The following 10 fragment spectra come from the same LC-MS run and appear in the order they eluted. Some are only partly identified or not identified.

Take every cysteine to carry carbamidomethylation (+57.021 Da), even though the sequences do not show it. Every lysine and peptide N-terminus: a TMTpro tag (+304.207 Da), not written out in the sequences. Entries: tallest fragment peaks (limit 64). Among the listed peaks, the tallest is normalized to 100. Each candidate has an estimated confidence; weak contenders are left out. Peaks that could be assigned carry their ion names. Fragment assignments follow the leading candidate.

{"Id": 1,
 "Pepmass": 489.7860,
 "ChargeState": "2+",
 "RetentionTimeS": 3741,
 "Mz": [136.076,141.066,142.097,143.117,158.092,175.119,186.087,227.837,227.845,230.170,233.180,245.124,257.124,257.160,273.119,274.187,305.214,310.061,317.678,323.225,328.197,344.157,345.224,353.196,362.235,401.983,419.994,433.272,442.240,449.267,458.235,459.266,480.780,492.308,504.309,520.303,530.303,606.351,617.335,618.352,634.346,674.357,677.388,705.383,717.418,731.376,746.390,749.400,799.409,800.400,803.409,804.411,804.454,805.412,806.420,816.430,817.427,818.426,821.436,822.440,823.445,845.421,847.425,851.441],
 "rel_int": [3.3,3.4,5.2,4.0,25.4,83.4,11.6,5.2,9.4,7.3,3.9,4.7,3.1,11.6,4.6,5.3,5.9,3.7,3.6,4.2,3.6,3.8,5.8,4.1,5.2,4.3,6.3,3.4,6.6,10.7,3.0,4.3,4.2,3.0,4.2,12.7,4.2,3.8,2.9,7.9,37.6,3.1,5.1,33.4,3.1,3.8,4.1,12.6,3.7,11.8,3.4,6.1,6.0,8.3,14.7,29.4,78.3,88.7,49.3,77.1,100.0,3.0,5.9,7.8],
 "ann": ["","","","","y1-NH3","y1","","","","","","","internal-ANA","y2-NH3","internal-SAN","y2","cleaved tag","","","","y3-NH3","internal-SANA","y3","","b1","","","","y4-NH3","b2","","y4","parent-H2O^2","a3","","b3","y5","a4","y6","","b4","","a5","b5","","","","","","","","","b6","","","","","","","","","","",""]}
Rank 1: GSANAVR
Certainty: confident
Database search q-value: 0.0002; From protein: Mitochondrial import inner membrane translocase subunit Tim17-B (TIMM17B, O60830); Residues: 50-56; Protein's organism: Homo sapiens; Precursor neutral mass: 977.557 Da; Residues the ladder does not order: none

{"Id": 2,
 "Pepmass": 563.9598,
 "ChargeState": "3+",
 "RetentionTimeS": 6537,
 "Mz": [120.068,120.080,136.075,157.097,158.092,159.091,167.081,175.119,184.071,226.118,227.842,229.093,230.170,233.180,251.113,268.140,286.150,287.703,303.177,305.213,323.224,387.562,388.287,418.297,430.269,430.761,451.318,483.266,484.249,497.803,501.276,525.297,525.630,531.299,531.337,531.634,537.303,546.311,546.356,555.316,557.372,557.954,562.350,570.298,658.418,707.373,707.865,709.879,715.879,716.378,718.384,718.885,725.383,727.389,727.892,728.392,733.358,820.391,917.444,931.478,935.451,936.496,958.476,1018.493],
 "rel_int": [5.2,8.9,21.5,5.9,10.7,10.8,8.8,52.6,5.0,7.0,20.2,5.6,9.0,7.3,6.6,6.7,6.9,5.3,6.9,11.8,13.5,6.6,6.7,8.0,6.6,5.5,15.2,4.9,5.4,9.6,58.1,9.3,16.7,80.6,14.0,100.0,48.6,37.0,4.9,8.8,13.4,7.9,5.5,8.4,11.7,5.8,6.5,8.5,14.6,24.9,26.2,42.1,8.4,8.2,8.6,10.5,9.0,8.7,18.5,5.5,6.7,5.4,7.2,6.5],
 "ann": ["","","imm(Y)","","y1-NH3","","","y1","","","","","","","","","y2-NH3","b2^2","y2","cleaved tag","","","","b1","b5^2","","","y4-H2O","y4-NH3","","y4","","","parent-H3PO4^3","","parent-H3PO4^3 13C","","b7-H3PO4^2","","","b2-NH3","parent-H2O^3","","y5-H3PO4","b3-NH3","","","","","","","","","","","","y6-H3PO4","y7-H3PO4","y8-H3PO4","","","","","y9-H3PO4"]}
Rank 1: IRTPSYS[Phospho]PTQR
Certainty: confident
From protein: Histone-lysine N-methyltransferase 2A (KMT2A, Q03164); Residues: 2145-2155; Protein's organism: Homo sapiens; Precursor neutral mass: 1688.858 Da; Residues the ladder does not order: T3-S5, Y6-S7, P8-T9

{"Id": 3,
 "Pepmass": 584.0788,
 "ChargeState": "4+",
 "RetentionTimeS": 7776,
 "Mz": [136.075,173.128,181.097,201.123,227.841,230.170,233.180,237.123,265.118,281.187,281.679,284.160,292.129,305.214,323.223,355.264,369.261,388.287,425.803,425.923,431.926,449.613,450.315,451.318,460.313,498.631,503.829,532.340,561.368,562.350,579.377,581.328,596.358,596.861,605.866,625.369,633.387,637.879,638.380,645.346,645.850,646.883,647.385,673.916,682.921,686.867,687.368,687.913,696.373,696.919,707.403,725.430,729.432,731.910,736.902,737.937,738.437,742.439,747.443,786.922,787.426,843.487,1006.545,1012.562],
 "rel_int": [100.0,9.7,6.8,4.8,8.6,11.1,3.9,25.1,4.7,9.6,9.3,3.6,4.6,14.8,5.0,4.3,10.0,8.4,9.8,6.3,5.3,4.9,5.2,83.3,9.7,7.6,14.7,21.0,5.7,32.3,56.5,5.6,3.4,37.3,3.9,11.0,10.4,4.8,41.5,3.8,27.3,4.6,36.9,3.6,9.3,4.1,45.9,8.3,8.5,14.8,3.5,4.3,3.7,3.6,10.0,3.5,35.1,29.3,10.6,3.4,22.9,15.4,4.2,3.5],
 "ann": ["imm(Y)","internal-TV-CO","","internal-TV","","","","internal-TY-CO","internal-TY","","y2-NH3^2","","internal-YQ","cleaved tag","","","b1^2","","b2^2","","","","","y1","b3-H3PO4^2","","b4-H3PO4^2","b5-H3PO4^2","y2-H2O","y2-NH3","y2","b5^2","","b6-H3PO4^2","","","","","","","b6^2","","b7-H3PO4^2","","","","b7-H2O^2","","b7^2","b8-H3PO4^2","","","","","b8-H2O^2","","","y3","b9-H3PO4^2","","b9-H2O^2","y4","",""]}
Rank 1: KLS[Phospho]SGETVTYQK
Certainty: probable
Runners-up: KLSS[Phospho]GETVTYQK (unlikely)
These differ only in where the modification sits.
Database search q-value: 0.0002; From protein: Ubiquitin carboxyl-terminal hydrolase 45 (USP45, Q70EL2); Residues: 448-459; Protein's organism: Homo sapiens; Precursor neutral mass: 2332.286 Da; Residues the ladder does not order: S3-G5

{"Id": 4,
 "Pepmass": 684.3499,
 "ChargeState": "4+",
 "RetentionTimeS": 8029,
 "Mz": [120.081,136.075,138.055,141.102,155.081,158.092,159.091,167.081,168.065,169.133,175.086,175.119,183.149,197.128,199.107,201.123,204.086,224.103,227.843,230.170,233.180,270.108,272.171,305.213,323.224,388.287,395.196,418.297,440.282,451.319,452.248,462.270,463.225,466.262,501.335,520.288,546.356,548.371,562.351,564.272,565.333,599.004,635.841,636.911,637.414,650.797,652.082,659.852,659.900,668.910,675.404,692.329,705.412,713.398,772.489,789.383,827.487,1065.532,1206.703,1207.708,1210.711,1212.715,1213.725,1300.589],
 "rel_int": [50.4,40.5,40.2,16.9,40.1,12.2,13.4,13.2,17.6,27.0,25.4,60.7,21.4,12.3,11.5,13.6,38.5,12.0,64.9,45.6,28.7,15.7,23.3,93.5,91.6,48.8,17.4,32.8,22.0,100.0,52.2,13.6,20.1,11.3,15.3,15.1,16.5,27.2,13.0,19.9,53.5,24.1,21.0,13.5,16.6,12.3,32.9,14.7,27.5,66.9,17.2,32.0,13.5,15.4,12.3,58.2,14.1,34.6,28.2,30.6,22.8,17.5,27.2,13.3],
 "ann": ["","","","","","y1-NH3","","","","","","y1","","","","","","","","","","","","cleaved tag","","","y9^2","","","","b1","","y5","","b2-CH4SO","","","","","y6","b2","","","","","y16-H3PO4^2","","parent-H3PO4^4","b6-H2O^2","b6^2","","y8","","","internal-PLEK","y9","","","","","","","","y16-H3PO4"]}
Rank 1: M[Oxidation]IPLEKPGSGGSS[Phospho]PGATSGSGR
Certainty: likely
Runners-up: M[Oxidation]IPLEKPGS[Phospho]GGSSPGATSGSGR (unlikely); M[Oxidation]IPLEKPGSGGS[Phospho]SPGATSGSGR (unlikely)
These differ only in where the modification sits.
From protein: Serine/threonine-protein kinase 17A (STK17A, Q9UEE5); Residues: 1-22; Protein's organism: Homo sapiens; Precursor neutral mass: 2733.370 Da

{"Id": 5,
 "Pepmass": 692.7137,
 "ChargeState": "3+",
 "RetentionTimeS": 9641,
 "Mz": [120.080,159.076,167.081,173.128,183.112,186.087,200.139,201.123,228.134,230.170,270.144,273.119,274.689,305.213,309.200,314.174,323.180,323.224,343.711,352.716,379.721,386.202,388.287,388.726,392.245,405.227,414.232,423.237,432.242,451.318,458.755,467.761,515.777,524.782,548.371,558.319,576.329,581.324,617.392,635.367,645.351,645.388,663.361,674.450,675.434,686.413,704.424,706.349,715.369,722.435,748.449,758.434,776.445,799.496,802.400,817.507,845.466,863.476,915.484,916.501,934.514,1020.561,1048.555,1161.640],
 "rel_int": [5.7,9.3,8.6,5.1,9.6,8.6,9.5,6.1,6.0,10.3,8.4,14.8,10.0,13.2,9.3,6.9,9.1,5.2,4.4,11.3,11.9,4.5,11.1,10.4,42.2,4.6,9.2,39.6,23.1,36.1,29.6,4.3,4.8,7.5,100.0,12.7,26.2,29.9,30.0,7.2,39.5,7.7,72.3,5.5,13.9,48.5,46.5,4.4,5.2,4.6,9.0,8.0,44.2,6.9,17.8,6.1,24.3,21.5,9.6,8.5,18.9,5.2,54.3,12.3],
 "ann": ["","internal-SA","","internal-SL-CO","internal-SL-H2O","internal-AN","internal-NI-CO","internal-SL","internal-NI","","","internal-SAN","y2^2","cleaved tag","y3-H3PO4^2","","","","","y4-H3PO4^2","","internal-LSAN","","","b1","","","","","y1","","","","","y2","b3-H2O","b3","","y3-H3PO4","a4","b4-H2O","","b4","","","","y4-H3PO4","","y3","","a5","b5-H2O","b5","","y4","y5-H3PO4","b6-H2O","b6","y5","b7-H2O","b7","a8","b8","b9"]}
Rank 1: SPSSLSANIISS[Phospho]PK
Certainty: confident
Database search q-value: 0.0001; From protein: Ubiquitin carboxyl-terminal hydrolase 32 (USP32, Q8NFA0); Residues: 1361-1374; Protein's organism: Homo sapiens; Precursor neutral mass: 2075.119 Da; Residues the ladder does not order: P2-S3

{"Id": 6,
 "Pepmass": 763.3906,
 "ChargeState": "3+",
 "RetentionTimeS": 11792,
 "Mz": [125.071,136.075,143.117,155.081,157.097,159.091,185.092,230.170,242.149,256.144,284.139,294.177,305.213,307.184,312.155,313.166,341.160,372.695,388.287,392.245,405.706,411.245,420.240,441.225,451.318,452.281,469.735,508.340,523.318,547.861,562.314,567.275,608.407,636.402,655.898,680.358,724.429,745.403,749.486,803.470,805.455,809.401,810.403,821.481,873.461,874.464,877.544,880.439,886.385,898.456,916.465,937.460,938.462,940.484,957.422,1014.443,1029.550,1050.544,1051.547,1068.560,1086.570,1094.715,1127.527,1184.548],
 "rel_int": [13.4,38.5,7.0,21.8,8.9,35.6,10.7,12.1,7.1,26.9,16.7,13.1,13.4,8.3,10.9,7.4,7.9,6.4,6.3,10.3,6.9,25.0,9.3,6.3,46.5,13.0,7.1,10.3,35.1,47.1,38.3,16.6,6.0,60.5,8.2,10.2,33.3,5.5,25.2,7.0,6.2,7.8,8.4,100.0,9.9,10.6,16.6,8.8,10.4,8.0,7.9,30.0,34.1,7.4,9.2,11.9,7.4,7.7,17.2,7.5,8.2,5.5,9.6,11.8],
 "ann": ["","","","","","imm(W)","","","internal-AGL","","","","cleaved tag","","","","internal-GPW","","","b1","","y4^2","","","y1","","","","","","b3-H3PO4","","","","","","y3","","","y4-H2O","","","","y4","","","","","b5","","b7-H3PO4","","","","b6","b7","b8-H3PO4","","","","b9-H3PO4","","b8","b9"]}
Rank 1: STS[Phospho]PEAGLGPWPSWK
Certainty: probable
Runners-up: ST[Phospho]SPEAGLGPWPSWK (unlikely)
These differ only in where the modification sits.
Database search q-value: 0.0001; From protein: Ubiquitin carboxyl-terminal hydrolase 43 (USP43, Q70EL4); Residues: 623-637; Protein's organism: Homo sapiens; Precursor neutral mass: 2287.150 Da; Residues the ladder does not order: T2-E5, P10-W11, S13-W14

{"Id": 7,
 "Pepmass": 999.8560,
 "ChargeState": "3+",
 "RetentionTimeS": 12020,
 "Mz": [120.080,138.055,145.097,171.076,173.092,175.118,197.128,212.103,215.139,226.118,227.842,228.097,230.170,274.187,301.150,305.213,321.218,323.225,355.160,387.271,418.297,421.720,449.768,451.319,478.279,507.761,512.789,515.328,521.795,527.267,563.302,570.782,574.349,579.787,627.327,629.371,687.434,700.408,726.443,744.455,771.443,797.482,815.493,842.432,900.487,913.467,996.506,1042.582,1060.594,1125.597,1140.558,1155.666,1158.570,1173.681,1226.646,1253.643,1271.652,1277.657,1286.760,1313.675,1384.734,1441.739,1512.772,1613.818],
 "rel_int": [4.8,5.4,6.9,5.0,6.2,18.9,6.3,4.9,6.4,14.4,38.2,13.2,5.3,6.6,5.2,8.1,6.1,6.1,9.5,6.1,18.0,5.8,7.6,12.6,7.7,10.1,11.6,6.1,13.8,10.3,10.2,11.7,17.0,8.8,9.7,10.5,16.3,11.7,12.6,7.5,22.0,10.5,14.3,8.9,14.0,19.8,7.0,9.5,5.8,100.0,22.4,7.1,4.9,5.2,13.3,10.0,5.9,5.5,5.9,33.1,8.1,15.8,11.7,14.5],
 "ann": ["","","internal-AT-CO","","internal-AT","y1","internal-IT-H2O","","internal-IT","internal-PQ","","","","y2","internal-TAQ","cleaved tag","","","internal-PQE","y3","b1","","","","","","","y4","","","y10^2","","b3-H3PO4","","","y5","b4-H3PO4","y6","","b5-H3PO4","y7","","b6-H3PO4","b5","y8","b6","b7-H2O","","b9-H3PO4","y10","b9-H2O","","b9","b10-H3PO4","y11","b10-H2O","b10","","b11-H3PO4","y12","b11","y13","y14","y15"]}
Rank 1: LSS[Phospho]LGATGSLITAQSTPQEAANQLVR
Certainty: likely
Runners-up: LS[Phospho]SLGATGSLITAQSTPQEAANQLVR (unlikely)
These differ only in where the modification sits.
From protein: Protein NYNRIN (NYNRIN, Q9P2P1); Residues: 261-286; Protein's organism: Homo sapiens; Precursor neutral mass: 2996.546 Da

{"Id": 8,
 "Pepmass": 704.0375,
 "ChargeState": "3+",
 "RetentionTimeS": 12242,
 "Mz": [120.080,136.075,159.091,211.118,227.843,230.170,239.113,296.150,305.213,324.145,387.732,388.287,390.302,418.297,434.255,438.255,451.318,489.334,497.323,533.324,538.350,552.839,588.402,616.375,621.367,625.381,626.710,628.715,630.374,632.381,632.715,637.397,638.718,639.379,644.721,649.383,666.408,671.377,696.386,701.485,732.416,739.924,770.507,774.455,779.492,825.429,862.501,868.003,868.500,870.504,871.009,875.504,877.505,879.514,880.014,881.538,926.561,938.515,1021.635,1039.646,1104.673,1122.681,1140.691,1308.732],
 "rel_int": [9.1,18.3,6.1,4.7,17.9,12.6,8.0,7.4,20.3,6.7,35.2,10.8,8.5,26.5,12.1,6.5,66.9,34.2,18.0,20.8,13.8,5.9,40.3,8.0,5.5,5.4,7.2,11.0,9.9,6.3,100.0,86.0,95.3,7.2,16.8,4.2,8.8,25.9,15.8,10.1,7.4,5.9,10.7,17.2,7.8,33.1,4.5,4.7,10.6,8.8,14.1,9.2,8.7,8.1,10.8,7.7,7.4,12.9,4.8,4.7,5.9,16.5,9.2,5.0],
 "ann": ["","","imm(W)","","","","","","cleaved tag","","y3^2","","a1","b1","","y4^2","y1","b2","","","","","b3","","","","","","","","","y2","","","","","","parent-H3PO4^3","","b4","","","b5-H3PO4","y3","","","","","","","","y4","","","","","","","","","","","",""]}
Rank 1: LAVLS[Phospho]S[Phospho]SLTHWK
Certainty: possible
Runners-up: LAVLS[Phospho]SS[Phospho]LTHWK (unlikely); LAVLSS[Phospho]S[Phospho]LTHWK (unlikely)
These differ only in where the modification sits.
From protein: Ragulator complex protein LAMTOR1 (LAMTOR1, Q6IAA8); Residues: 92-103; Protein's organism: Homo sapiens; Precursor neutral mass: 2109.091 Da

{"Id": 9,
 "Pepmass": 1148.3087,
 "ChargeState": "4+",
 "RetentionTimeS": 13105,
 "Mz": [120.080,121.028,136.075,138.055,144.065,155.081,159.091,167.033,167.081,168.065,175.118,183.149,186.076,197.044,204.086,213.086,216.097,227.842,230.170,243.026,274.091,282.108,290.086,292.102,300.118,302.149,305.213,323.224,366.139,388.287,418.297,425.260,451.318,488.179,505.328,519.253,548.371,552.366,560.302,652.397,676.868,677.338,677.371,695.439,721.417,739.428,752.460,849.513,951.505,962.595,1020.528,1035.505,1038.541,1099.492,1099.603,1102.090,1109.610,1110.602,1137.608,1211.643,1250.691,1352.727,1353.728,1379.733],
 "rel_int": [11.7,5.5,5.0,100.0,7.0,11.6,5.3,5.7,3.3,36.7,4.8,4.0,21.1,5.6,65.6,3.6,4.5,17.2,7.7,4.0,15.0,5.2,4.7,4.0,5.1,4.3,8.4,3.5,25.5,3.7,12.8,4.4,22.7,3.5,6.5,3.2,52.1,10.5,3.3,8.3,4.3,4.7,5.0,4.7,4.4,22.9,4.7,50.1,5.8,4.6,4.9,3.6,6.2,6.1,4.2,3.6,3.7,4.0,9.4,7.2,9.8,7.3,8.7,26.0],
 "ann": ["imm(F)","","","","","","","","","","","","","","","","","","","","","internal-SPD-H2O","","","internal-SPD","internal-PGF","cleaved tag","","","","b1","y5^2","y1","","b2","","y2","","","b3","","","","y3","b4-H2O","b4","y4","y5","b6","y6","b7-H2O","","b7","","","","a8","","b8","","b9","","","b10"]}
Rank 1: ISFSPDSVLEPSM[Oxidation]SS[Phospho]PSDIDSFSQASNVTSQLPGFPK
Certainty: unlikely
Runners-up: ISFSPDSVLEPSM[Oxidation]SSPSDIDSFSQASNVTS[Phospho]QLPGFPK (unlikely); ISFSPDSVLEPSM[Oxidation]SSPSDIDSFSQASNVT[Phospho]SQLPGFPK (unlikely); ISFSPDSVLEPSM[Oxidation]S[Phospho]SPSDIDSFSQASNVTSQLPGFPK (unlikely)
These differ only in where the modification sits.
Precursor neutral mass: 4589.206 Da

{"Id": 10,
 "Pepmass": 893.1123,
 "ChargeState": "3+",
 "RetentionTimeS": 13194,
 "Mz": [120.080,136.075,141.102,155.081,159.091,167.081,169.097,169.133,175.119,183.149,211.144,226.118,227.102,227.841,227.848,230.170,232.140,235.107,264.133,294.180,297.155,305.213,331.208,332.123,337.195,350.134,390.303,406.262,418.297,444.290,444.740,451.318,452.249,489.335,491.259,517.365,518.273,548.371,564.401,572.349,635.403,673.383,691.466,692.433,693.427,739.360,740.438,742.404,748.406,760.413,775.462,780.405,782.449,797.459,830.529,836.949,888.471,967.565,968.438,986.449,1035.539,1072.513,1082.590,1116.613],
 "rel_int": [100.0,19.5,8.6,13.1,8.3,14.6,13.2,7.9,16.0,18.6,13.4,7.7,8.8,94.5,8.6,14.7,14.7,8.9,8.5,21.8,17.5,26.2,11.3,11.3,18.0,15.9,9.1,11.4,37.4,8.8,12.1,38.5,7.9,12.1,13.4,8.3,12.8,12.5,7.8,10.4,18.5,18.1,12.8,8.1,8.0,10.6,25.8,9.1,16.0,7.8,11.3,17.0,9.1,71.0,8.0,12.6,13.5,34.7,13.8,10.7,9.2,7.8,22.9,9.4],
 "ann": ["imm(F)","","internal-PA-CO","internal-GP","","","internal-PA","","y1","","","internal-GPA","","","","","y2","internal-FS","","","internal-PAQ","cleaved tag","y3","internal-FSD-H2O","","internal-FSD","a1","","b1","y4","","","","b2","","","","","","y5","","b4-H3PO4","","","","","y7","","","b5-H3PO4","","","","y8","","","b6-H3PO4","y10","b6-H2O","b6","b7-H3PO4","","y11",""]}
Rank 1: LAS[Phospho]DSQFSDFLDGLGPAQLVGR
Certainty: probable
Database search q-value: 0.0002; From protein: Regulating synaptic membrane exocytosis protein 2 (RIMS2, Q9UQ26); Residues: 1229-1250; Protein's organism: Homo sapiens; Precursor neutral mass: 2676.315 Da; Residues the ladder does not order: S3-Q6, F7-L11, G13-L14, P16-A17

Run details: The sample comes from Homo sapiens. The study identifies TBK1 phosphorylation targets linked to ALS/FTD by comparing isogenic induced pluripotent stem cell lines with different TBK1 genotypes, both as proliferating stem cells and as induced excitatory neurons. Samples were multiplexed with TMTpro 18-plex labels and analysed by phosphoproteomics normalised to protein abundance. Protein cleavage by trypsin. Fragment ions were generated by HCD.